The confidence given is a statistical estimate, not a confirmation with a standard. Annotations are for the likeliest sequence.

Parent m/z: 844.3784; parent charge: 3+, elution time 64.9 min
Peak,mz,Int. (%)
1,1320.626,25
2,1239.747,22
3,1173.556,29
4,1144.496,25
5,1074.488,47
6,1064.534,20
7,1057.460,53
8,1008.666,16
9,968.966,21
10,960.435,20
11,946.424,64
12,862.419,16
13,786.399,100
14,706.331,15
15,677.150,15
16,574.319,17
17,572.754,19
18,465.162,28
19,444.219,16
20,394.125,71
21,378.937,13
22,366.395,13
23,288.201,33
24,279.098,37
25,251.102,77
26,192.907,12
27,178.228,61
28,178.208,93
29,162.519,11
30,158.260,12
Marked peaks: [(574.319, "y5"), (786.399, "y7"), (946.424, "y8"), (1074.488, "y9"), (1173.556, "y10"), (1320.626, "y11"), (279.098, "b2"), (394.125, "b3"), (465.162, "b4"), (1057.460, "y9-17"), (251.102, "a2")]
Putative peptide: DYDAMGSQTK[+114.0429]FVQC[+57.0215]PDGELQK
Certainty: probable
Mods: a diglycine remnant of ubiquitin on K10 and carbamidomethylation on C14
Molecular formula: C106H163N29O39S2
Precursor mass error: +1.2 ppm
Backbone bonds with an ion: 9 of 20
Protein match: RuvB-like 2 (RUVBL2, Q9Y230)
Protein positions: 214-234
Neutral mass: 2530.113 Da

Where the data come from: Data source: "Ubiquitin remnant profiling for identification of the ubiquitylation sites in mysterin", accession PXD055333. The sample was prepared from Homo sapiens. Sample details: strain: HEK293T; material: cells; genotype: mysterin RING finger mutant (H4014N) overexpression; extract: K-ε-GG ubiquitin remnant peptide enrichment. Digest: trypsin. Measured on Orbitrap Fusion Lumos (HCD).